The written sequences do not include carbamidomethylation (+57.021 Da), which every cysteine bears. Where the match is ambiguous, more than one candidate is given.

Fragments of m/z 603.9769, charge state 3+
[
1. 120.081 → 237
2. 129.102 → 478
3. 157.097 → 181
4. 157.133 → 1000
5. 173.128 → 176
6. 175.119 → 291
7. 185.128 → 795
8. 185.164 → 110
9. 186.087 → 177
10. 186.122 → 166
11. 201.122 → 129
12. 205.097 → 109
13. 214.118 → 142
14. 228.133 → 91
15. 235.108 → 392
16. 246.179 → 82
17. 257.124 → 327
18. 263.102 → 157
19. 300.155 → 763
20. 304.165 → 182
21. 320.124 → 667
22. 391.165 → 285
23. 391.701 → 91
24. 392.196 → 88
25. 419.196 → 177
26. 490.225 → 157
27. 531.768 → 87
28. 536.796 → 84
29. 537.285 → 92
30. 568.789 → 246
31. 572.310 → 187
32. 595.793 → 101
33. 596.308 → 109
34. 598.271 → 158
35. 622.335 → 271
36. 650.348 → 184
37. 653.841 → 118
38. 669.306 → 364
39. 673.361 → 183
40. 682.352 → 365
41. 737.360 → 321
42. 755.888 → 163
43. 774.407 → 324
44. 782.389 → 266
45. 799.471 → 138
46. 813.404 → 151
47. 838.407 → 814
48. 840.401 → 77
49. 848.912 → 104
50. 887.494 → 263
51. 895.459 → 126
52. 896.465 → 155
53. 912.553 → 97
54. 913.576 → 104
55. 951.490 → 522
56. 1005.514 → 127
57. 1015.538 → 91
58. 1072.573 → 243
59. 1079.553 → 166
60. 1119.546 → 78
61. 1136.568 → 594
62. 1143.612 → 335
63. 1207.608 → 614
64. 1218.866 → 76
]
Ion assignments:
- a2, 157.133
- y7, 838.407
- b2, 185.128
- b3, 300.155
- internal-DFG, 320.124
- y11, 1207.608
- y10, 1136.568
- y8, 951.490
- internal-GV-CO, 129.102
- internal-DF-CO, 235.108
- y13^2, 682.352
- y11-CH4SO, 1143.612
- internal-AGQ, 257.124
- y7-CH4SO, 774.407
- y6, 737.360
- y1, 175.119
- y5, 622.335
- y8-CH4SO, 887.494
- y10^2, 568.789
- y10-CH4SO, 1072.573
- immonium F, 120.081
- y6-CH4SO, 673.361
- internal-FGV, 304.165
- internal-GV, 157.097
- internal-GQ, 186.087
- y9, 1079.553
- y14^2, 755.888
- internal-DF, 263.102
- y15^2, 813.404
- y12^2, 653.841
- internal-FG, 205.097
- y16^2, 848.912
- y11-NH3^2, 595.793
- internal-GVA, 228.133
- y9-NH3^2, 531.768
- y10-NH3, 1119.546
- y16-NH3^2, 840.401
Candidate: LADFGVAGQLTDTM[Oxidation]AKR
Confidence: firm
Formula: C77H128N22O26S
Calculated mass: 1808.9091 Da
Mass error: -0.1 ppm
Explained intensity: 75%
Observed mass: 1808.909 Da
Order not shown by the fragments: T13-K16
Probably mixed in: NVSLKGTVIIIANHGDR (3+), giving b2 214.118, y5 598.271, y6 669.306, y7 782.389, b8 799.471, b9 912.553

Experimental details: The analysed material came from Homo sapiens. The digest was prepared with trypsin. Tandem mass spectra were obtained by HCD.